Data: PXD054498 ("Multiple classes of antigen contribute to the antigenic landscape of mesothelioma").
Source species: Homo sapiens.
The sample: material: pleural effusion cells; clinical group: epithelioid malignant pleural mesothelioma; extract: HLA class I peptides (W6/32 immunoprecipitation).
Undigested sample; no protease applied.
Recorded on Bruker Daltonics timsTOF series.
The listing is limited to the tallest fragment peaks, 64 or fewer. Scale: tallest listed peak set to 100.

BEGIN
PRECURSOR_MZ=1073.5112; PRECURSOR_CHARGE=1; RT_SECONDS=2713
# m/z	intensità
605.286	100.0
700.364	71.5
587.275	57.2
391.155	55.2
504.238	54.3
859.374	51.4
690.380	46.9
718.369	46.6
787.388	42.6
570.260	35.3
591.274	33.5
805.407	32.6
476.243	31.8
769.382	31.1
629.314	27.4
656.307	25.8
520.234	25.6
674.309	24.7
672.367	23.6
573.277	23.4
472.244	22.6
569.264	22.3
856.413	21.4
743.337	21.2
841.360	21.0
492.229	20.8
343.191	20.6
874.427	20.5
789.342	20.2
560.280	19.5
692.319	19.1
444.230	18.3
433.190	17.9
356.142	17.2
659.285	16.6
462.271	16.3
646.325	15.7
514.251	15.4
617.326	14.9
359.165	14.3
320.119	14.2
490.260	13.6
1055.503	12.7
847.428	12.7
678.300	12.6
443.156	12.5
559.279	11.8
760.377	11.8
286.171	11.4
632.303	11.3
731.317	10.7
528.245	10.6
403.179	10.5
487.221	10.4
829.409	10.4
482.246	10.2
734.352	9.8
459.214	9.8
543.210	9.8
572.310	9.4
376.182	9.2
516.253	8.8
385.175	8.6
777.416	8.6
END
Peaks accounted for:
y3 +SSY	356.142
y6 +FDL	731.317
y8 +AG	859.374
b3 +TIA	286.171
b4 +G	343.191
b5 +F	490.260
b6 +D	605.286
b7 +L	718.369
b8 +S	805.407
y8-H2O	841.360
b6-H2O	587.275
b7-H2O	700.364
b8-H2O	787.388
b9-H2O	874.427
a5	462.271
a7	690.380
a8	777.416
internal GFD	320.119
internal FDL	376.182
internal AGFD	391.155
internal DLSS	403.179
Assignment: TIAGFDLSSY, 99%
Precursor mass error: -3.5 ppm; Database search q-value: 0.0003; Protein's organism: Homo sapiens; Precursor neutral mass: 1072.504 Da; Stretches of unproven order: T1-I2, S9-Y10